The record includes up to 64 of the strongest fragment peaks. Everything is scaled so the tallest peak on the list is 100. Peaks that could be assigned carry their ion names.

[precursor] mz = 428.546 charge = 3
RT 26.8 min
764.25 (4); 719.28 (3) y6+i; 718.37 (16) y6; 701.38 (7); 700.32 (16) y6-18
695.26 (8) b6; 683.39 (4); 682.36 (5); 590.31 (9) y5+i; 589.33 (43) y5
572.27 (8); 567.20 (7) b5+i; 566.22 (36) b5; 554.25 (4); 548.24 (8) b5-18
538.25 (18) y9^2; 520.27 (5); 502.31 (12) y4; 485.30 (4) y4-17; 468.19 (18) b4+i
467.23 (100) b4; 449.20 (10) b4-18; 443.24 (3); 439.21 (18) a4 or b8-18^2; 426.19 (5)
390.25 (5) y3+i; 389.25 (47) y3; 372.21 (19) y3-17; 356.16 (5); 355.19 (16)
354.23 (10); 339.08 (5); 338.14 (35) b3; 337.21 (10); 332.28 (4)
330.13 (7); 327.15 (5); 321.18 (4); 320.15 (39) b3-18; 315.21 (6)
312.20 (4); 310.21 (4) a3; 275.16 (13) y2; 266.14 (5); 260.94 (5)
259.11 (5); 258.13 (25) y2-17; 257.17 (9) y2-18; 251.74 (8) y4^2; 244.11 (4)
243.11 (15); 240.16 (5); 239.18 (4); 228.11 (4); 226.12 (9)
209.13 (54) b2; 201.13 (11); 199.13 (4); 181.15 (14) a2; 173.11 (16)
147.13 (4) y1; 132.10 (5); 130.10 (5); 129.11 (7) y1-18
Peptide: HAEEVESINQK
Estimated confidence: 0.99
Competing matches: nothing close
Chemical formula: C53H86N16O21
Stretches of unproven order: H1-A2

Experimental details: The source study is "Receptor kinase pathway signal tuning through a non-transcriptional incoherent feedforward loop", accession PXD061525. The sample material stems from Arabidopsis thaliana. The sample: treatment: CLE45 peptide; material: roots; dose: 20 nM; time: 3 h treatment; extract: anti-GFP immunoprecipitate, gel lane 15-250 kDa. enzyme=trypsin. What were the spectra measured on? Orbitrap Fusion. Fragment tolerance: 0.5 m/z.